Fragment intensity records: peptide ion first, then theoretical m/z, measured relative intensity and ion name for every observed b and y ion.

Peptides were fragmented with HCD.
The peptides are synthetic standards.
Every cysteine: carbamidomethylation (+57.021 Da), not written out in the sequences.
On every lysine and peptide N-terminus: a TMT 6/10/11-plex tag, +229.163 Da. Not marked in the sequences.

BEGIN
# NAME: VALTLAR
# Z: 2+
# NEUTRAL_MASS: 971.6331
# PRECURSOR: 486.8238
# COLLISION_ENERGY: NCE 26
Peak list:
175.119 100 y1; 329.239 33 b1; 614.407 33 b4
644.409 67 y6; 727.492 67 b5; 798.529 67 b6
END

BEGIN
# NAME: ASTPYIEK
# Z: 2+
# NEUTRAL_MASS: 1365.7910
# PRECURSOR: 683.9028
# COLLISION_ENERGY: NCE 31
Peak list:
301.207 27 b1; 376.276 40 y1; 388.239 22 b2
489.287 71 b3; 490.287 3 y6^2; 505.318 24 y2
618.402 12 y3; 749.403 13 b5; 781.466 4 y4
862.487 15 b6; 878.518 100 y5; 979.566 18 y6
991.530 23 b7; 1066.598 32 y7
END

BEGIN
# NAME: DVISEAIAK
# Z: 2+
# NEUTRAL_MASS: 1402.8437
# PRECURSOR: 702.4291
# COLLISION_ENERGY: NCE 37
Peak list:
345.197 100 b1; 376.276 52 y1; 444.266 80 b2
447.313 63 y2; 557.350 54 b3; 560.397 27 y3
631.434 35 y4; 644.382 23 b4; 760.477 16 y5
773.424 56 b5; 844.461 71 b6; 847.509 54 y6
957.545 37 b7; 960.593 28 y7; 1028.583 17 b8
1059.661 15 y8
END

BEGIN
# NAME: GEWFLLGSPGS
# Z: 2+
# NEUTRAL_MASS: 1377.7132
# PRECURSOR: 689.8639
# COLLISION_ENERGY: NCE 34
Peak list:
163.071 2 y2; 260.124 100 y3; 347.156 7 y4
404.178 1 y5; 416.234 7 b2; 517.262 1 y6
602.314 10 b3; 749.382 39 b4; 862.466 47 b5
975.550 24 b6; 1032.572 22 b7; 1119.604 31 b8
END

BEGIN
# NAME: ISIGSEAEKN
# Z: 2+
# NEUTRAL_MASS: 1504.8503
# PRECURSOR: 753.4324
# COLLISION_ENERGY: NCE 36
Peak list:
133.061 5 y1; 343.254 100 b1; 430.286 85 b2
490.319 46 y2; 543.370 32 b3; 600.392 17 b4
619.361 16 y3; 687.406 52 b9^2; 690.398 28 y4
816.466 21 b6; 819.441 11 y5; 887.504 12 b7
906.473 10 y6; 963.494 41 y7; 1016.546 17 b8
1076.578 10 y8; 1163.611 33 y9
END

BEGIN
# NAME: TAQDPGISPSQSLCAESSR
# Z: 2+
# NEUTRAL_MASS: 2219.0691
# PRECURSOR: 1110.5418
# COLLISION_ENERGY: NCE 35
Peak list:
262.151 1 y2; 331.218 14 b1; 349.183 8 y3
402.255 13 b2; 478.226 2 y4; 530.314 14 b3
549.263 3 y5; 645.341 100 b4; 709.293 4 y6
742.393 1 b5; 788.375 1 y15^2; 799.415 8 b6
822.377 2 y7; 909.409 4 y8; 912.499 11 b7
999.531 10 b8; 1037.468 2 y9; 1124.500 2 y10
1221.553 17 y11; 1308.585 18 y12; 1311.674 1 b11
1398.706 1 b12; 1421.669 2 y13; 1478.690 3 y14
1575.743 88 y15; 1690.770 4 y16; 1818.829 1 y17
1889.866 2 y18
END

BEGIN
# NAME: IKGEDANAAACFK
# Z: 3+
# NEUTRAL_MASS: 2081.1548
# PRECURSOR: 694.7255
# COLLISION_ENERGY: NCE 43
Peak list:
342.191 1 y3^2; 343.254 15 b1; 350.760 5 b2^2
376.276 45 y1; 379.270 4 b3^2; 443.792 11 b4^2
501.305 100 b5^2; 523.344 32 y2; 536.824 19 b6^2
593.845 70 b7^2; 629.364 22 b8^2; 664.882 10 b9^2
683.375 20 y3; 700.401 2 b10^2; 754.412 18 y4
825.449 9 y5; 870.461 1 y12^2; 886.576 2 b4
896.486 4 y6; 1001.603 9 b5; 1010.529 1 y7
1081.566 2 y8; 1186.683 4 b7; 1257.720 2 b8
1328.757 1 b9
END